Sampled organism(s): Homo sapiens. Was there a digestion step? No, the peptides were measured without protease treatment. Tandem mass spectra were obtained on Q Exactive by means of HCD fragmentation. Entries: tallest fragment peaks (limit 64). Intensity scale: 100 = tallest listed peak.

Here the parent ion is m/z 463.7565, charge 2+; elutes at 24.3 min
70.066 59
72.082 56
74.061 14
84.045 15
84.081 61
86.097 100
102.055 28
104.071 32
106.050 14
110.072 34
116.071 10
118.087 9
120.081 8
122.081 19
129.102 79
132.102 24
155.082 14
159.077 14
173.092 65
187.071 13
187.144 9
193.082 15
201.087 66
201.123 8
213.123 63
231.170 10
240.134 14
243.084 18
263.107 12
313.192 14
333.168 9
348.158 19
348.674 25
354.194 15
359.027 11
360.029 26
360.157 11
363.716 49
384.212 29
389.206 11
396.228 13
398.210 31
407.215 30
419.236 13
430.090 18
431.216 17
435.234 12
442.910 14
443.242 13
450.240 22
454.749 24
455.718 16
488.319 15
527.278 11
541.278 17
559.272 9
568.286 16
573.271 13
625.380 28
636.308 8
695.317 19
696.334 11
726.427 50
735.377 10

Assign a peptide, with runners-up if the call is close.
1) AETHRTVL, 0.99

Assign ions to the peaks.
y1 (132.10); y2 (231.17); y4 (488.32); y5 (625.38); y5++ (313.19); y6 (726.43); y6++ (363.72); b2 (201.09); b6 (696.33); b6++ (348.67); b7++ (398.21); y7-H2O++ (419.24); b7-H2O++ (389.21); a2 (173.09); prec-H2O++ (454.75); int TV (201.12); Imm-V (72.08); Imm-T (74.06); Imm-E-H2O (84.05); Imm-L/I (86.10); Imm-E (102.06); Imm-H (110.07)